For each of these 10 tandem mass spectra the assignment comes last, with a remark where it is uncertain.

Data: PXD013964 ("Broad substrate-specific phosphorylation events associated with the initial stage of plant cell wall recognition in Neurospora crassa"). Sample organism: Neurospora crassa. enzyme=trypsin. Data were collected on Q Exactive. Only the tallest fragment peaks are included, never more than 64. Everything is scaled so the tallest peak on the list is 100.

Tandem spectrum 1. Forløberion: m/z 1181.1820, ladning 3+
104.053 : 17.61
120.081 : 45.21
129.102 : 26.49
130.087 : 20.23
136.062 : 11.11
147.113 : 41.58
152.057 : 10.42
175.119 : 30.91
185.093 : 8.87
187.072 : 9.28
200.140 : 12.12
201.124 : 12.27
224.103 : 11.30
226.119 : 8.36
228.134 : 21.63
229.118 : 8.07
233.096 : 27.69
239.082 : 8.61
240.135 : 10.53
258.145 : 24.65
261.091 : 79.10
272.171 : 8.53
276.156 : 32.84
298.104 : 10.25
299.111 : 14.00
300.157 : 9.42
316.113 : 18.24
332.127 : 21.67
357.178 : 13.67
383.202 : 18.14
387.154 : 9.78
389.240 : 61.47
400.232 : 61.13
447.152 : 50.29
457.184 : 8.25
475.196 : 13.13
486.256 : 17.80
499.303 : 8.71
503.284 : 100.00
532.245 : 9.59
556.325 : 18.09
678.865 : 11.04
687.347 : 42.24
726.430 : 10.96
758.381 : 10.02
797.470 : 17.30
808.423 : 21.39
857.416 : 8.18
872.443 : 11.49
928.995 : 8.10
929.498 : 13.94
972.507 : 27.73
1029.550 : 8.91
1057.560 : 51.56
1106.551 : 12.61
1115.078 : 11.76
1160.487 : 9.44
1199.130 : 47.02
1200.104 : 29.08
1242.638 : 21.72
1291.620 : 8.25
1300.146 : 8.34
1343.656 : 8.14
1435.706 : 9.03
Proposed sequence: FS(+79.97)GGSGPSSDSPADGLSLQSTAGNRYS(+79.97)AGLGVPQR selected as M+1
Confidence: tentative
Competing matches: FSGGS(+79.97)GPSSDSPADGLSLQSTAGNRYS(+79.97)AGLGVPQR selected as M+1, tentative; FSGGSGPS(+79.97)SDSPADGLSLQSTAGNRYS(+79.97)AGLGVPQR selected as M+1, doubtful
Interpreted peaks under the best match: 175.119 y1, 400.232 y3, 499.303 y4, 556.325 y5, 726.430 y7, 797.470 y8, 857.416 y16++, 1106.551 y21++, 1291.620 y25++, 383.202 y3-NH3, 1029.550 y10-H3PO4, 678.865 y13-H3PO4++, 808.423 y16-H3PO4++, 872.443 y17-H3PO4++, 928.995 y18-H3PO4++, 972.507 y19-H3PO4++, 1057.560 y21-H3PO4++, 1115.078 y22-H3PO4++, 1199.130 y24-H3PO4++, 1242.638 y25-H3PO4++, 1300.146 y26-H3PO4++, 1343.656 y27-H3PO4++, 1435.706 y29-H3PO4++, 475.196 b6-H3PO4, 228.134 int(GLG), 240.135 int(GLS-H2O), 258.145 int(GLS), 357.178 int(ADGL), 387.154 int(PSSD), 120.081 imm. F, 929.498 y18-H3PO4++ M+1

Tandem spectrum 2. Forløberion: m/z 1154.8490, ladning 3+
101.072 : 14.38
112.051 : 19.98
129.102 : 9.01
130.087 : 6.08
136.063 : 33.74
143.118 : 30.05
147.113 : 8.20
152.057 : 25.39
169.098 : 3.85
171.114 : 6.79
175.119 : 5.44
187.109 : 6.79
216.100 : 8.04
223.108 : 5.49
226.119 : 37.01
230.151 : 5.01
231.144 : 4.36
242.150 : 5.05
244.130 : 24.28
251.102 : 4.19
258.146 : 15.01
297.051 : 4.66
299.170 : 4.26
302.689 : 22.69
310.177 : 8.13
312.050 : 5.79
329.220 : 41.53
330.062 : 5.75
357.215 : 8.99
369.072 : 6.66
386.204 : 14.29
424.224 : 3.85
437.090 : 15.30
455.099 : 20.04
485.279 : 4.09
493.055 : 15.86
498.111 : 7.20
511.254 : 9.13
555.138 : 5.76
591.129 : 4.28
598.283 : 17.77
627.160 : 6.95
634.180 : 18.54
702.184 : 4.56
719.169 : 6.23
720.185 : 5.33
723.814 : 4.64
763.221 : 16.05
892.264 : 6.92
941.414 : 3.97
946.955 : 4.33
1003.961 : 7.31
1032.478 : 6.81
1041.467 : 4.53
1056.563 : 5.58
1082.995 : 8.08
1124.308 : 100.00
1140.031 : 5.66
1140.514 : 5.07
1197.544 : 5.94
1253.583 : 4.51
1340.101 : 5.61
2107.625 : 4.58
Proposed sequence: VSGIQSNGDLNNTGGGGGGGGGTTGRPAS(+79.97)NSVSSNYK selected as M+1
Confidence: doubtful
Competing matches: VSGIQSNGDLNNTGGGGGGGGGTTGRPASNS(+79.97)VSSNYK selected as M+1, doubtful; VSGIQSNGDLNNTGGGGGGGGGT(+79.97)TGRPASNSVSSNYK selected as M+1, doubtful; VSGIQSNGDLNNTGGGGGGGGGTT(+79.97)GRPASNSVSSNYK selected as M+1, doubtful
Interpreted peaks under the best match: 147.113 y1, 310.177 y2, 424.224 y3, 511.254 y4, 598.283 y5, 723.814 y13++, 187.109 b2, 244.130 b3, 357.215 b4, 485.279 b5, 129.102 y1-H2O, 130.087 y1-NH3, 946.955 y21-H3PO4++, 1003.961 y23-H3PO4++, 1032.478 y24-H3PO4++, 1082.995 y25-H3PO4++, 1140.031 y26-H3PO4++, 1253.583 y28-H3PO4++, 169.098 b2-H2O, 226.119 b3-H2O, 329.220 a4, 216.100 int(TGG), 258.146 int(SGI), 299.170 int(GIQ), 386.204 int(SGIQ), 101.072 imm. Q

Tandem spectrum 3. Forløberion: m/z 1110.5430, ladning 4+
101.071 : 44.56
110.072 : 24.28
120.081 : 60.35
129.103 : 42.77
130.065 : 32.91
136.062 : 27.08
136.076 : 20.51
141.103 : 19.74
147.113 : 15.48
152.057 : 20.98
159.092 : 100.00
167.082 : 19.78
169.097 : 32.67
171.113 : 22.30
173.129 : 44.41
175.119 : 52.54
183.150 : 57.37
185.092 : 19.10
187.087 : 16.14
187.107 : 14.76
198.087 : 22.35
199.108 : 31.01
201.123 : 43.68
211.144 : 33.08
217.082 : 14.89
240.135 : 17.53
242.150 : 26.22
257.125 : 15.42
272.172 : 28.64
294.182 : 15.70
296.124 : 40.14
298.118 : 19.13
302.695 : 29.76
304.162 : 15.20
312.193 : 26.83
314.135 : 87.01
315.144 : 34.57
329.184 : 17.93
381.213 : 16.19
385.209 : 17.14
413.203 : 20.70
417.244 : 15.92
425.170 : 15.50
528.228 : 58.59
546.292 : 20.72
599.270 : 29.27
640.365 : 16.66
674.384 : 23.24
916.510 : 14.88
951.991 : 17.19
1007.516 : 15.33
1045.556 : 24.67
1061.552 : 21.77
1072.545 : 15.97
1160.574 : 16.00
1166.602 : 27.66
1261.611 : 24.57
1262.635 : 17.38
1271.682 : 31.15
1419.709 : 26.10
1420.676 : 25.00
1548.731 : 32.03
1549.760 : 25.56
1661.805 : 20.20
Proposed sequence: TVQS(+79.97)PTSTTWQPTDVDAPITSLQGALIESATDEEIKEIER selected as M+2
Confidence: tentative
Competing matches: TVQSPTS(+79.97)TTWQPTDVDAPITSLQGALIESATDEEIKEIER selected as M+2, doubtful; TVQSPT(+79.97)STTWQPTDVDAPITSLQGALIESATDEEIKEIER selected as M+2, doubtful; TVQSPTSTT(+79.97)WQPTDVDAPITSLQGALIESATDEEIKEIER selected as M+2, doubtful
Interpreted peaks under the best match: 175.119 y1, 304.162 y2, 417.244 y3, 546.292 y4, 674.384 y5, 916.510 y7, 1045.556 y8, 1160.574 y9, 1261.611 y10, 1419.709 y12, 1548.731 y13, 1661.805 y14, 951.991 y17++, 1072.545 y19++, 1166.602 y21++, 1271.682 y23++, 201.123 b2, 329.184 b3, 1007.516 y18-NH3++, 173.129 a2, 242.150 int(GAL), 257.125 int(QGA), 294.182 int(PIT-H2O), 296.124 int(PTD-H2O), 312.193 int(PIT), 314.135 int(PTD), 413.203 int(PTDV), 528.228 int(PTDVD), 599.270 int(PTDVDA), 640.365 int(PITSLQ), 101.071 imm. Q, 159.092 imm. W

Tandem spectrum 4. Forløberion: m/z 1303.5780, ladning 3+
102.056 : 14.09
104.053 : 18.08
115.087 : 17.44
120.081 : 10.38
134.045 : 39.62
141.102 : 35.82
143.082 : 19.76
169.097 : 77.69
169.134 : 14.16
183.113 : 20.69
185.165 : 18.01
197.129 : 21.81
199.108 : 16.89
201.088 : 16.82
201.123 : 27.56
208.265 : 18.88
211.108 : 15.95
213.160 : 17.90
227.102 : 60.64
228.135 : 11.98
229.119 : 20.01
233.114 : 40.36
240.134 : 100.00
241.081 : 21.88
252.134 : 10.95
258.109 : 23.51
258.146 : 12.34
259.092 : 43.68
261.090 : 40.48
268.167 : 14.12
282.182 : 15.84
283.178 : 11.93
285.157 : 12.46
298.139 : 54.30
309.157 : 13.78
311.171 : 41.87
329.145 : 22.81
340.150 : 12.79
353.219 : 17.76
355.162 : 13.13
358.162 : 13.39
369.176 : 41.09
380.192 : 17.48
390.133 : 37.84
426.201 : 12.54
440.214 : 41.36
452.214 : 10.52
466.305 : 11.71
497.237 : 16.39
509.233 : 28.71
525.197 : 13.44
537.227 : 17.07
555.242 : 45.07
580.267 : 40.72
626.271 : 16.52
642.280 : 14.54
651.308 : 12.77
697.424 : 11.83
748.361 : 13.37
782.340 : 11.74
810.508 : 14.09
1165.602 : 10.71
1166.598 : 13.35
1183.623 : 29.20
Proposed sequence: LVSLGLNLDEEPEAAADAPAAAEGTPAAETGDS(+79.97)AMEEVD selected as M+2
Confidence: doubtful
Competing matches: LVSLGLNLDEEPEAAADAPAAAEGTPAAET(+79.97)GDSAMEEVD selected as M+2, doubtful; LVSLGLNLDEEPEAAADAPAAAEGT(+79.97)PAAETGDSAMEEVD selected as M+2, doubtful
Interpreted peaks under the best match: 134.045 y1, 233.114 y2, 213.160 b2, 697.424 b7, 810.508 b8, 1183.623 b11, 282.182 b3-H2O, 1165.602 b11-H2O, 1166.598 b11-NH3, 185.165 a2, 102.056 imm. E, 104.053 imm. M

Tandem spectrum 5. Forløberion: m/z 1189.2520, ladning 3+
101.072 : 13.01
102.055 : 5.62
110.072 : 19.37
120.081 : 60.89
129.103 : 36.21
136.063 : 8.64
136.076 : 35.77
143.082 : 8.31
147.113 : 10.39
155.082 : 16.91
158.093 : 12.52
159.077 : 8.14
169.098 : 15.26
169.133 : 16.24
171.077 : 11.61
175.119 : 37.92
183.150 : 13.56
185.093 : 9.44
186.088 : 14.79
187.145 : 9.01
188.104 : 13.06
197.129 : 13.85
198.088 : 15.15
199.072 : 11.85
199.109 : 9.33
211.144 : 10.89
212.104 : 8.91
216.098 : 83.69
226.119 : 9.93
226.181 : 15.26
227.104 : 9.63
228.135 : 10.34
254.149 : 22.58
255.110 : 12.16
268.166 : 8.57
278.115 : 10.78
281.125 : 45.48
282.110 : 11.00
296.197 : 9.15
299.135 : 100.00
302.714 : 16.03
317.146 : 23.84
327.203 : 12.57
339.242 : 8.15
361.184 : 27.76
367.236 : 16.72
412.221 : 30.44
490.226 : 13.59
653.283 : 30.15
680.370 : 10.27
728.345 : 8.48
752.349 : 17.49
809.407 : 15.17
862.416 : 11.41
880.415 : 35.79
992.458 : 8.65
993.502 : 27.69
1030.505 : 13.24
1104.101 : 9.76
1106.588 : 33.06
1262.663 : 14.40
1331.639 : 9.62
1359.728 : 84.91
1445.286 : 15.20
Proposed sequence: NTTIPTKKS(+79.97)EVFSTFSDNQPGVLIQVYEGER selected as M+1
Confidence: doubtful
Competing matches: NTTIPT(+79.97)KKSEVFSTFSDNQPGVLIQVYEGER selected as M+1, doubtful; NTTIPTKKSEVFS(+79.97)TFSDNQPGVLIQVYEGER selected as M+1, doubtful; NTTIPTKKSEVFSTFS(+79.97)DNQPGVLIQVYEGER selected as M+1, doubtful
Interpreted peaks under the best match: 175.119 y1, 361.184 y3, 490.226 y4, 653.283 y5, 752.349 y6, 880.415 y7, 993.502 y8, 1106.588 y9, 1262.663 y11, 1359.728 y12, 680.370 y12++, 216.098 b2, 317.146 b3, 158.093 y1-NH3, 862.416 y7-H2O, 198.088 b2-H2O, 199.072 b2-NH3, 299.135 b3-H2O, 412.221 b4-H2O, 188.104 a2, 155.082 int(PG), 183.150 int(IP-CO), 199.109 int(PT), 211.144 int(IP), 226.119 int(QP), 228.135 int(QV), 254.149 int(PGV), 327.203 int(PTK), 367.236 int(PGVL), 101.072 imm. Q, 102.055 imm. E, 120.081 imm. F, 136.076 imm. Y

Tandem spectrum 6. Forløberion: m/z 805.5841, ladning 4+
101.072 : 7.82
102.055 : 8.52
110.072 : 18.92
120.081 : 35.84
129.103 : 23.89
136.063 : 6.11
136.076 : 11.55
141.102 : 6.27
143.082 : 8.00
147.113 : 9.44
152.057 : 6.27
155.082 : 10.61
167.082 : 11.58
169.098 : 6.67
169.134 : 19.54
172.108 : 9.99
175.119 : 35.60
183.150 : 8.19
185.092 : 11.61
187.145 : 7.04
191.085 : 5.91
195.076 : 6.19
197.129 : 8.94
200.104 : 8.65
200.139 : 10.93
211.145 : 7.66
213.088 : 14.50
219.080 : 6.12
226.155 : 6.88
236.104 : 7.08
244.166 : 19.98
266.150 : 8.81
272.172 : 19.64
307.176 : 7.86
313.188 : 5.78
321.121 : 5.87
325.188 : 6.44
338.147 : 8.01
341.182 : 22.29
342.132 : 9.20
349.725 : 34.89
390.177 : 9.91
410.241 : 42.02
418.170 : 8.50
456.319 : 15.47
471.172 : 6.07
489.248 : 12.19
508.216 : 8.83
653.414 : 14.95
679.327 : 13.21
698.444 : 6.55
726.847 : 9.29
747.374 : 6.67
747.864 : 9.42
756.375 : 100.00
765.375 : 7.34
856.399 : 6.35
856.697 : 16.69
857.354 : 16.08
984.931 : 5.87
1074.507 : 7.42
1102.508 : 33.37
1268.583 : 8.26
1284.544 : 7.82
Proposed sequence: QASS(+79.97)PVPDEEEEEEEHDEEEDARPAKR selected as M+2
Confidence: tentative
Competing matches: QAS(+79.97)SPVPDEEEEEEEHDEEEDARPAKR selected as M+2, doubtful
Interpreted peaks under the best match: 175.119 y1, 698.444 y6, 349.725 y6++, 726.847 y12++, 984.931 y16++, 1284.544 y21++, 856.697 y21+++, 200.104 b2, 101.072 a1, 172.108 a2, 102.055 imm. E, 110.072 imm. H

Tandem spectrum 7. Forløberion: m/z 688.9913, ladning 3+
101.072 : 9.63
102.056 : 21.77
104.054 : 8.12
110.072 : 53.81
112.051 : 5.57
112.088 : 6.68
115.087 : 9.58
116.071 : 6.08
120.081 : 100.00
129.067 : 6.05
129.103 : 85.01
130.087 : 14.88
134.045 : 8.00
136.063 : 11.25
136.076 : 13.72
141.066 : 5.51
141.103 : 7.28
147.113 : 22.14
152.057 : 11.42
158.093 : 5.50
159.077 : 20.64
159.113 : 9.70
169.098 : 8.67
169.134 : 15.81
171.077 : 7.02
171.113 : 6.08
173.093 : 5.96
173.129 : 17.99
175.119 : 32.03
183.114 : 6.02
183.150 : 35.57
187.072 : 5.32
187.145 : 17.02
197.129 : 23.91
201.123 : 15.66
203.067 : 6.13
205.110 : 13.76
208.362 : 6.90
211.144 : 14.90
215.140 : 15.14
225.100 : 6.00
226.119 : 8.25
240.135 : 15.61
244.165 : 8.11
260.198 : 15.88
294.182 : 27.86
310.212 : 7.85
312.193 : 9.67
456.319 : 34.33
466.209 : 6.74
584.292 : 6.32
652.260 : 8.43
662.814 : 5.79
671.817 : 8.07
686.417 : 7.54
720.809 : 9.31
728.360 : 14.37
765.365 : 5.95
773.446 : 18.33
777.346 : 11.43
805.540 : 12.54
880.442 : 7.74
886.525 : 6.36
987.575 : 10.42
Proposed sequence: LSSS(+79.97)EIEKMVEEAEKFK selected as M+1
Confidence: doubtful
Competing matches: LSS(+79.97)SEIEKMVEEAEKFK selected as M+1, doubtful; LS(+79.97)SSEIEKMVEEAEKFK selected as M+1, doubtful
Interpreted peaks under the best match: 147.113 y1, 294.182 y2, 880.442 y7, 201.123 b2, 129.103 y1-H2O, 130.087 y1-NH3, 183.114 b2-H2O, 728.360 b7-H3PO4, 173.129 a2, 102.056 imm. E, 104.054 imm. M, 120.081 imm. F

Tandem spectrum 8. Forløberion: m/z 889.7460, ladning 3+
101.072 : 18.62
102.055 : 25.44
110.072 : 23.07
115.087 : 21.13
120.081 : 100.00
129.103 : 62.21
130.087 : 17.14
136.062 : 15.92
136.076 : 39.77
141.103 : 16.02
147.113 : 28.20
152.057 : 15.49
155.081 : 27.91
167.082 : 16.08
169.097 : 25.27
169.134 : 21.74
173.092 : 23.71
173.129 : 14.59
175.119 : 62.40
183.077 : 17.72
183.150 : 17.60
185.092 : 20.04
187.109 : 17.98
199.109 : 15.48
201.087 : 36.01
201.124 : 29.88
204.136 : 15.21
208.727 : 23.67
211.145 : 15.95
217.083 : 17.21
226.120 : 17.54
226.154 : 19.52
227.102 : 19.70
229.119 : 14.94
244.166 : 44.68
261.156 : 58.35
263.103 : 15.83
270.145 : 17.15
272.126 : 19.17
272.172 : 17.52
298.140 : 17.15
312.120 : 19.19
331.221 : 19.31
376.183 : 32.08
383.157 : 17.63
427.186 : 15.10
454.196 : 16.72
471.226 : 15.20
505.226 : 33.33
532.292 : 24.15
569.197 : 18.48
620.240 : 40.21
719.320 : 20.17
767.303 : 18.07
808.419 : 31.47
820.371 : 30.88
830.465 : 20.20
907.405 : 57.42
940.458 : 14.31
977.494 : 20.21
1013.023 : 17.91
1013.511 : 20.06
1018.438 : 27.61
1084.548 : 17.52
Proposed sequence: EAEAAAAAAAASAS(+79.97)LLAAQQQEDDRR selected as M+2
Confidence: doubtful
Competing matches: EAEAAAAAAAAS(+79.97)ASLLAAQQQEDDRR selected as M+2, doubtful
Interpreted peaks under the best match: 175.119 y1, 331.221 y2, 201.087 b2, 977.494 y19-H3PO4++, 1013.023 y20-H3PO4++, 183.077 b2-H2O, 312.120 b3-H2O, 383.157 b4-H2O, 454.196 b5-H2O, 102.055 a1, 173.092 a2, 101.072 imm. Q

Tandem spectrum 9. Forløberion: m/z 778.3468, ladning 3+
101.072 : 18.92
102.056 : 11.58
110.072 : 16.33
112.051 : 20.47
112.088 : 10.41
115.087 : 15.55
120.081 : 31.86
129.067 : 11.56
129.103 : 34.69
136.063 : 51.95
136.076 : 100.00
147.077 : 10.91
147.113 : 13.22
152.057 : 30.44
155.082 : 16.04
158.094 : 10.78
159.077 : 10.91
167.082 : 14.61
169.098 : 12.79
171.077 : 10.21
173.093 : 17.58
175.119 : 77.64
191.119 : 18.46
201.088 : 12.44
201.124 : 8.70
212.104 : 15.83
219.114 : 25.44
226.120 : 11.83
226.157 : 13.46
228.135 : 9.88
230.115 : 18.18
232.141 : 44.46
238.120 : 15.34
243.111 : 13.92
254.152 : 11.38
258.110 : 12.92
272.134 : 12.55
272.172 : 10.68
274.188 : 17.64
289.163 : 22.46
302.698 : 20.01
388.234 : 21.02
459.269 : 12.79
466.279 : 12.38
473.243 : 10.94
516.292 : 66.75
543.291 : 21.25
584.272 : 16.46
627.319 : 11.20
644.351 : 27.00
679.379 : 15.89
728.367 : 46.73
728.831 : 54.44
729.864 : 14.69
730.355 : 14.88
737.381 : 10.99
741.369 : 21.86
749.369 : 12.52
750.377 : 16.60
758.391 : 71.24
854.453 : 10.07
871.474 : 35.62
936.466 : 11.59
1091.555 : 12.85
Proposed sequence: SSTAS(+79.97)PASTQAGDGYLNQGAVNR selected as M+1
Confidence: leaning
Competing matches: SS(+79.97)TASPASTQAGDGYLNQGAVNR selected as M+1, doubtful; S(+79.97)STASPASTQAGDGYLNQGAVNR selected as M+1, doubtful; SST(+79.97)ASPASTQAGDGYLNQGAVNR selected as M+1, doubtful
Interpreted peaks under the best match: 175.119 y1, 289.163 y2, 388.234 y3, 459.269 y4, 516.292 y5, 644.351 y6, 758.391 y7, 871.474 y8, 1091.555 y10, 158.094 y1-NH3, 272.134 y2-NH3, 627.319 y6-NH3, 741.369 y7-NH3, 854.453 y8-NH3, 258.110 b3-H2O, 584.272 b7-H3PO4, 147.077 a2, 228.135 int(GAV), 101.072 imm. Q, 112.088 imm. R-NH3, 136.076 imm. Y

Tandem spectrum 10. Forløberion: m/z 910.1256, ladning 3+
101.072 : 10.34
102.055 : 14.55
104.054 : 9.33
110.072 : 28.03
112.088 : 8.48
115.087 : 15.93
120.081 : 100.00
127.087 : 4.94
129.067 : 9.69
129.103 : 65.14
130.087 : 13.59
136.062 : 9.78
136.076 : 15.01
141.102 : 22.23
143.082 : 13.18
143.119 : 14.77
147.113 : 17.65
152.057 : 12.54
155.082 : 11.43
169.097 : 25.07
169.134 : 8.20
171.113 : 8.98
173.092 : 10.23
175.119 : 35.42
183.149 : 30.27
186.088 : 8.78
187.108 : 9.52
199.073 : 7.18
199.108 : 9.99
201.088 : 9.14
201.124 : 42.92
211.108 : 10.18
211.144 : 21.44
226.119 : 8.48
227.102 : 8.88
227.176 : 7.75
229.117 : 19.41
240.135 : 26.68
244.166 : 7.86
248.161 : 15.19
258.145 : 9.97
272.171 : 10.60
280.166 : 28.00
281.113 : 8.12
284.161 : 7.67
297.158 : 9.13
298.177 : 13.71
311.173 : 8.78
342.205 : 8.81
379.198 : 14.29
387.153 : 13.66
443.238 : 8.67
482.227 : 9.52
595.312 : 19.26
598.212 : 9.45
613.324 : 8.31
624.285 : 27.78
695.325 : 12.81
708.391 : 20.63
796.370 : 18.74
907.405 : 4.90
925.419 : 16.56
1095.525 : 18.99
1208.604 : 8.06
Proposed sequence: S(+79.97)TSEILLLDVAPLSLGIETAGGMMTK selected as M+1
Confidence: tentative
Competing matches: STS(+79.97)EILLLDVAPLSLGIETAGGMMTK selected as M+1, doubtful; ST(+79.97)SEILLLDVAPLSLGIETAGGMMTK selected as M+1, doubtful
Interpreted peaks under the best match: 147.113 y1, 248.161 y2, 379.198 y3, 624.285 y6, 695.325 y7, 796.370 y8, 925.419 y9, 1095.525 y11, 1208.604 y12, 598.212 b5, 129.103 y1-H2O, 130.087 y1-NH3, 907.405 y9-H2O, 387.153 b4-H3PO4, 613.324 b6-H3PO4, 186.088 int(AGG), 240.135 int(SLG-H2O), 258.145 int(SLG), 280.166 int(PLS-H2O), 298.177 int(PLS), 342.205 int(LLD), 102.055 imm. E, 104.054 imm. M